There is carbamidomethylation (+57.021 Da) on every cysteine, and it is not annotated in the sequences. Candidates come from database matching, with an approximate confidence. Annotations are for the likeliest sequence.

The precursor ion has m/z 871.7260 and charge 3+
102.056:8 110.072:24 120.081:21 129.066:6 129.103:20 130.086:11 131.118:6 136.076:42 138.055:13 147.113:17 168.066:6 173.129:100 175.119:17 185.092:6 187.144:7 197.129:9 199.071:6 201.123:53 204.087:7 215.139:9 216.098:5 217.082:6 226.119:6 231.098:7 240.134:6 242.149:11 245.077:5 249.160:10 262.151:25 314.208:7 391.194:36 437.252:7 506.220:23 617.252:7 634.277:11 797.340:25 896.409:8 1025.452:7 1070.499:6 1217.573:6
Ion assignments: y1+ at 175.119, y2+ at 262.151, y3+ at 391.194, y4+ at 506.220, y5+ at 634.277, y6+ at 797.340, y7+ at 896.409, y8+ at 1025.452, b2+ at 201.123, b3+ at 314.208, y5-NH3+ at 617.252, a2+ at 173.129, int. AG at 129.066, int. LT-CO at 187.144, int. LT-H2O at 197.129, int. TD-H2O at 199.071, int. LT at 215.139, int. TD at 217.082, int. TE at 231.098, int. DE at 245.077, imm(E) at 102.056, imm(H) at 110.072, imm(F) at 120.081, imm(Y) at 136.076
Putative peptide: SLLTEADAGHTEFTDEVYQN[+0.9840]ESR
Confidence in the match: highly likely, 90%
Theoretical neutral mass: 2612.1514 Da
Precursor mass error: +1.8 ppm
Bonds covered: 10 of 22
Protein's organism: Homo sapiens
Precursor neutral mass: 2612.156 Da
Stretches of unproven order: S1-L2, T4-D15

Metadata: The sample analysed here came from Homo sapiens. Recorded for this sample: strain: HUVEC (primary human umbilical vein endothelial cells); material: endothelial cells; treatment: interleukin 1-beta; extract: cytoplasmic fraction; method: Q Exactive, data-dependent acquisition, label-free. Proteolysis was carried out with trypsin. Fragmentation by HCD.